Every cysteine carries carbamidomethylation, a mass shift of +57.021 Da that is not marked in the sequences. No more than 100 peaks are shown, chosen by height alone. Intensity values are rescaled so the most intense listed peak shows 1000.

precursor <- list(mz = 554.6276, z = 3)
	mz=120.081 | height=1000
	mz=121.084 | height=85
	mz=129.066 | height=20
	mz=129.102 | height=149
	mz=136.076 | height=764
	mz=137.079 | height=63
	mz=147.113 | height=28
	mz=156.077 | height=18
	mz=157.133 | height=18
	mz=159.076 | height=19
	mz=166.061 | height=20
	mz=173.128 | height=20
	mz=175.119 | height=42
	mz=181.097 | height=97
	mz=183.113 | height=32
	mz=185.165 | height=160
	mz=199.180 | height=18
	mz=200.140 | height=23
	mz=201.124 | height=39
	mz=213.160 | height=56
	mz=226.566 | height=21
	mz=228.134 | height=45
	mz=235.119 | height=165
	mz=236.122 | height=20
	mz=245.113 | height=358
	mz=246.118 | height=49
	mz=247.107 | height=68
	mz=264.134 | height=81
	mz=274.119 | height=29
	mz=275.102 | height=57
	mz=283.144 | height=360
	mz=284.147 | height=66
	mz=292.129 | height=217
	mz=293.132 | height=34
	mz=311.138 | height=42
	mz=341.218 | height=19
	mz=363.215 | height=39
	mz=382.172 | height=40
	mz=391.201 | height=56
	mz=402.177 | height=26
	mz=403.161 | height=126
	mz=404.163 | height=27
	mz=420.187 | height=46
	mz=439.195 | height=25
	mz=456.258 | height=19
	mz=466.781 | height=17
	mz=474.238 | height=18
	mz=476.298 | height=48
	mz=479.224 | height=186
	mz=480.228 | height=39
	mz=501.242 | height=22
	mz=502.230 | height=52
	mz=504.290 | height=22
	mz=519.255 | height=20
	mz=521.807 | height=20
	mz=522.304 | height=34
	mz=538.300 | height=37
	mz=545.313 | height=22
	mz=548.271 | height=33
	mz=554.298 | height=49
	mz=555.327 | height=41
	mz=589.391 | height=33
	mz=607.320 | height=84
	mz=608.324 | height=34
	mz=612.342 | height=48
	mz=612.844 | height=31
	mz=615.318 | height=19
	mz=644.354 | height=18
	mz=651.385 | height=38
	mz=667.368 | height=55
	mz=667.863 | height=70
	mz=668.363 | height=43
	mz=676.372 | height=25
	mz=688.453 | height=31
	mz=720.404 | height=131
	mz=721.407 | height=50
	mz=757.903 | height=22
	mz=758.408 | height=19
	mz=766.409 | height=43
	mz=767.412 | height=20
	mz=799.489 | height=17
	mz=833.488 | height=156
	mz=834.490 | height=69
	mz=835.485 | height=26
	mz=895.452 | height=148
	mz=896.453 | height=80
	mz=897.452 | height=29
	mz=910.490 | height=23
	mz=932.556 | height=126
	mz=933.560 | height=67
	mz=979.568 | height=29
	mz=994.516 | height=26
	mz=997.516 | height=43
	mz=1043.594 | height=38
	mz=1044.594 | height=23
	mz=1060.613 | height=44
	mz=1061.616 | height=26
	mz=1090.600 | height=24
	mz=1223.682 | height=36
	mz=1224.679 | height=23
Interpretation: FYQYQVILKPHPE, secure
PTMs: none; Molecular formula: C81H116N18O20; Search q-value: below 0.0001; Species: Fervidobacterium pennivorans; Observed mass: 1660.861 Da; Specificity: one end was not made by the enzyme
Fragment assignments: imm(F) at 120.081, imm(Y) at 136.076, a2 at 283.144, y2 at 245.113, internal-YQ at 292.129, y4 at 479.224, internal-PH at 235.119, internal-VI-CO at 185.165, y7 at 833.488, y6 at 720.404, y8 at 932.556, imm(F) isotope at 121.084, y5 at 607.320, internal-YQ-CO at 264.134, y11-NH3 2+ at 667.863, y7 isotope at 834.490, y8 isotope at 933.560, a2 isotope at 284.147, imm(Y) isotope at 137.079, internal-VI at 213.160, internal-YQV at 391.201, y11-H2O 2+ at 667.368, y6 isotope at 721.407, y2 isotope at 246.118, y10 2+ at 612.342, internal-LKPH at 476.298, internal-QYQ at 420.187, internal-QV at 228.134, y9 at 1060.613, y11-NH3 2+ isotope at 668.363, b2 at 311.138, y3 at 382.172, y4 isotope at 480.228, internal-KPH at 363.215, y9-NH3 at 1043.594, y10 at 1223.682, y5 isotope at 608.324, internal-YQ isotope at 293.132, y10 2+ isotope at 612.844, y9 isotope at 1061.616, y11 2+ at 676.372, b3 at 439.195, internal-QV-CO at 200.140, y9-NH3 isotope at 1044.594, y10 isotope at 1224.679, internal-PH isotope at 236.122, internal-QYQV at 519.255, y9-H2O 2+ at 521.807, internal-QVI at 341.218, y8 2+ at 466.781

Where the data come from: The origin of the sample is Fervidobacterium pennivorans DSM 9078. Experimental condition: strain: DSM 9078; genome: CP003260. Protein digestion was performed with trypsin. Data were collected on Orbitrap Exploris 480.